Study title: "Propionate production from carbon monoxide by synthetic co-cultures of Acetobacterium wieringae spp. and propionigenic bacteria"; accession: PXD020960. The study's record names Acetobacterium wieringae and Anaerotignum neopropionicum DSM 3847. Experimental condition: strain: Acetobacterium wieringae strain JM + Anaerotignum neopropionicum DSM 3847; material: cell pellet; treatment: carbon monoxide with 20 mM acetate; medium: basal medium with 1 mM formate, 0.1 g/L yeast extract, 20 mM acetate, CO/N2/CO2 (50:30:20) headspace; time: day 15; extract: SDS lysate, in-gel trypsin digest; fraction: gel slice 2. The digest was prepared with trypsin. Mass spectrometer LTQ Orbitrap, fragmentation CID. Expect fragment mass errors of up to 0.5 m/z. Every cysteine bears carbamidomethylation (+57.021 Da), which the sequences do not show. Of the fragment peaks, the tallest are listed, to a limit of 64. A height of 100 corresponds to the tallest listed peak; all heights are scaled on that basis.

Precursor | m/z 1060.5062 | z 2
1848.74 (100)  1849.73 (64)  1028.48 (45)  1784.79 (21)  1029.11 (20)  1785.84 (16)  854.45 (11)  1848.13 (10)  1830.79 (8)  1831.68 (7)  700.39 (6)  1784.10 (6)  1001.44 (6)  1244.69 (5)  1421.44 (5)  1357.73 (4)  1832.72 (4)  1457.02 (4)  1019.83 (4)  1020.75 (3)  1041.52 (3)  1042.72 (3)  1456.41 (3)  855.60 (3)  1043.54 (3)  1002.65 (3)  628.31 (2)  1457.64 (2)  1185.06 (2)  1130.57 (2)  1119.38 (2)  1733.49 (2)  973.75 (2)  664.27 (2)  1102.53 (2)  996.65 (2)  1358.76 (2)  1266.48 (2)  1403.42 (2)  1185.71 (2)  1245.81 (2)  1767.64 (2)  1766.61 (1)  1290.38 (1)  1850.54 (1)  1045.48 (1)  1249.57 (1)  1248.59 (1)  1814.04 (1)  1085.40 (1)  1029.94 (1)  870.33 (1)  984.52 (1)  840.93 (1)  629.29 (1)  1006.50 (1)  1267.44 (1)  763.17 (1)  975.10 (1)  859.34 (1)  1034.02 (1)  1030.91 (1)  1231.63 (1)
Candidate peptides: {"GNEM(+15.99)TDVLNEFPELKDPR": "99%"}
Mods: oxidation on M4 | Theoretical neutral mass: 2118.9892 Da | Error: +4.1 ppm | Explained intensity: 49% | Backbone bonds with an ion: 6 of 17 | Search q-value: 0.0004 | Organism: Anaerotignum neopropionicum | Precursor neutral mass: 2118.998 Da | Residues the ladder does not order: G1-V7, N9-E10, P12-E13, L14-D16, P17-R18
Identified fragments: b16 at 1848.74, b16 M+1 at 1849.73, y7 at 854.45, b16-H2O at 1830.79, y8 at 1001.44, y10 at 1244.69, y11 at 1357.73, y7 M+1 at 855.60, y5 at 628.31, y11 M+1 at 1358.76, y10 M+1 at 1245.81, y5 M+1 at 629.29